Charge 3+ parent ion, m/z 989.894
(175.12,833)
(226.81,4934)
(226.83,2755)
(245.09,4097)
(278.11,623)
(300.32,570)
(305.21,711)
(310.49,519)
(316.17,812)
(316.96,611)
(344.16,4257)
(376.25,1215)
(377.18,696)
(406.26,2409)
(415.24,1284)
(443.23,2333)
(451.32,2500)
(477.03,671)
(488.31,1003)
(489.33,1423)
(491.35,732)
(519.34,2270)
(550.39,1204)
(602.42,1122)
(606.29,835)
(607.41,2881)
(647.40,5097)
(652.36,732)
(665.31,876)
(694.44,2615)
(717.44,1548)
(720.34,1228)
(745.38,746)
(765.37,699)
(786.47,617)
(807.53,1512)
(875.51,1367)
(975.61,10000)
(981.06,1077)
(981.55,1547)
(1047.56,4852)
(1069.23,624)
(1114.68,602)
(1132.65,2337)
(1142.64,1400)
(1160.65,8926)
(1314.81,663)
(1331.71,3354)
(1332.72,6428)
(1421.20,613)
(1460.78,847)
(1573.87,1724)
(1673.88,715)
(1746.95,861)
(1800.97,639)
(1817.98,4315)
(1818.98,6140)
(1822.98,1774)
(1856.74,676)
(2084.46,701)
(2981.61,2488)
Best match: [TMTpro]-AIIDSADGLPM[Oxidation]VVYNIPALSGVK[TMTpro]
Estimated confidence: 99%
Modified residues: a TMTpro tag on the N-terminus, oxidation on M11 and a TMTpro tag on K23 | Calculated mass: 2966.6648 Da | Intensity explained: 47% | Bonds covered: 13 of 22 | Residues the ladder does not order: S5-A6, D7-G8, P10-I16, P17-A18
Fragment matches: y_7 (975.61) | b_9 (1160.65) | b_8 (1047.56) | internal PM[Oxidation]V (344.16) | y_3 (607.41) | y_4 (694.44) | y_1 (451.32) | a_9 (1132.65) | internal PM[Oxidation]VV (443.23) | b_4 (717.44) | y_5 (807.53) | b_2 (489.33) | b_9-H2O (1142.64) | b_6 (875.51) | internal PM[Oxidation]VVYN (720.34) | b_1 (376.25) | y_2 (550.39) | b_3 (602.42) | y_16-NH3(2+) (981.06) | y_7(2+) (488.31) | internal PM[Oxidation]VVY (606.29) | whole tag (305.21) | internal VYN (377.18) | b_5-H2O (786.47)

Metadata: Proteins were subjected to digestion with trypsin. Source instrument: Orbitrap Fusion Lumos.